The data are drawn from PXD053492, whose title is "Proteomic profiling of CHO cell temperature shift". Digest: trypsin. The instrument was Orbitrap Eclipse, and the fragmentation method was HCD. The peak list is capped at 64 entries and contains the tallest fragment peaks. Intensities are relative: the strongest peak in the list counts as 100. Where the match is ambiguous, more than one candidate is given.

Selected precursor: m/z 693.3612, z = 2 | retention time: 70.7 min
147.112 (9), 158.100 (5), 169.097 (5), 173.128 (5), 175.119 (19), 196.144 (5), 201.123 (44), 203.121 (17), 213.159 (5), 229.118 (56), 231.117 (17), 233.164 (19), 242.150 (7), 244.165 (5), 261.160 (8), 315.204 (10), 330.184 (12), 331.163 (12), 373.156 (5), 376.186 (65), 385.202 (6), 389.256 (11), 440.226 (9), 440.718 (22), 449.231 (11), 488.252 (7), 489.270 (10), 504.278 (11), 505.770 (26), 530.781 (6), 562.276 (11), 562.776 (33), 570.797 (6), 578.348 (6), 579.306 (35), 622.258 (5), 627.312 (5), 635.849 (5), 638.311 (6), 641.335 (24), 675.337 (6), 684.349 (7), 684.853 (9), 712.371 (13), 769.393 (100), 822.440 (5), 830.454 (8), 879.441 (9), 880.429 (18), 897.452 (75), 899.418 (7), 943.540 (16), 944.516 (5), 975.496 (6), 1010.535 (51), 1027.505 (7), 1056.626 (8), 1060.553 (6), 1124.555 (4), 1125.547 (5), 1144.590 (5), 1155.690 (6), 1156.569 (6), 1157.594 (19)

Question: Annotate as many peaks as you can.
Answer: 769.39 y7 | 897.45 y8 | 376.19 b3 | 229.12 b2 | 1010.54 y9 | 201.12 a2 | 579.31 y10++ | 505.77 y9++ | 641.34 y5 | 440.72 y8-NH3++ | 233.16 int(LF-CO) | 175.12 y1 | 1157.59 y10 | 880.43 y8-NH3 | 712.37 y6 | 504.28 y4 | 449.23 y8++ | 489.27 b4 | 684.85 p-NH3++ | 879.44 y8-H2O | 440.23 y8-H2O++ | 261.16 int(LF) | 684.35 p-H2O++ | 242.15 int(LQ) | 570.80 y10-NH3++ | 385.20 y7++ | 635.85 y11++

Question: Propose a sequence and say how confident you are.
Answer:
  DLFLQGAHDTIR, almost certain

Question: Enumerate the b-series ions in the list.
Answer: b2, b3 and b4.

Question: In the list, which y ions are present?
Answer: y1, y4, y5, y6, y7, y8, y9, y10 and y11.